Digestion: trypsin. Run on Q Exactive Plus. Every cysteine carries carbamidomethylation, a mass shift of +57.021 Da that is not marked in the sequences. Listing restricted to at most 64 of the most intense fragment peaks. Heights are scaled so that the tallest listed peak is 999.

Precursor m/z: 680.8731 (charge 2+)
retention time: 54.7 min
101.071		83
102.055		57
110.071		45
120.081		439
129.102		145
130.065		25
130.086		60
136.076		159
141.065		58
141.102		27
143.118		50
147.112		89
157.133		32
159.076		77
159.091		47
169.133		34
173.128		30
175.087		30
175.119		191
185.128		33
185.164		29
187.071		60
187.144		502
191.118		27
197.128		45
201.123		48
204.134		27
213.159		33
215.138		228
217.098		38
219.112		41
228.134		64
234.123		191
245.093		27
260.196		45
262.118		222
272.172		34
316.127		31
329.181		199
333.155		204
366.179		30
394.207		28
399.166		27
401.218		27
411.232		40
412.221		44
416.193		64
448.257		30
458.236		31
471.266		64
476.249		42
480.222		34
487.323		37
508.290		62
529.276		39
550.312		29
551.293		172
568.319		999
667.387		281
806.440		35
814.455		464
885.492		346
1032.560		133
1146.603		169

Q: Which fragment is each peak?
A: 175.119 is y1, 471.266 is y4, 568.319 is y5, 667.387 is y6, 814.455 is y7, 885.492 is y8, 1032.560 is y9, 1146.603 is y10, 215.138 is b2, 329.181 is b3, 476.249 is b4, 551.293 is y5-17, 197.128 is b2-18, 458.236 is b4-18, 529.276 is b5-18, 187.144 is a2, 448.257 is a4, 191.118 is int(FA-28), 219.112 is int(FA), 228.134 is int(IN), 234.123 is int(NF-28), 262.118 is int(NF), 333.155 is int(NFA), 366.179 is int(FAF), 394.207 is int(PPAQ), 480.222 is int(NFAF), 101.071 is immonium Q, 120.081 is immonium F

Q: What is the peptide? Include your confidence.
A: TINFAFVPPAQR (confident, 99%)